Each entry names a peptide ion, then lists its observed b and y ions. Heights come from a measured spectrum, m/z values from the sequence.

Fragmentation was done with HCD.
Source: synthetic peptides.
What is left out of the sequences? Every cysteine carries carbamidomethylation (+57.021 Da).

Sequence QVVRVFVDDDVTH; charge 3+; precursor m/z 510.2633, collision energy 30
156.077 100% "y1", 701.274 61% "y6", 651.328 52% "y11++", 257.124 49% "y2", 800.342 27% "y7"
586.247 24% "y5", 471.220 14% "y4", 356.193 13% "y3", 228.134 12% "b2", 700.862 12% "y12++"
601.794 10% "y10++", 582.372 7% "b5", 729.441 7% "b6"

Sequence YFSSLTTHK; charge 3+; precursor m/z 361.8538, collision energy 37
284.172 100% "y2", 486.267 55% "y4", 385.219 46% "y3", 147.113 41% "y1", 311.139 29% "b2"
599.351 13% "y5", 686.383 12% "y6", 773.415 12% "y7", 398.171 5% "b3", 300.179 2% "y5++"
343.695 2% "y6++", 243.637 1% "y4++"

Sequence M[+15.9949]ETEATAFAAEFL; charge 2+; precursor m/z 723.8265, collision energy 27
279.170 100% "y2", 1168.483 29% "b11", 968.403 26% "b9", 750.297 24% "b7", 897.366 23% "b8"
132.102 18% "y1", 1039.440 18% "b10", 578.213 10% "b5", 679.260 7% "b6", 277.085 6% "b2"
408.213 6% "y3", 479.250 6% "y4", 378.133 5% "b3", 697.356 5% "y6", 550.287 4% "y5"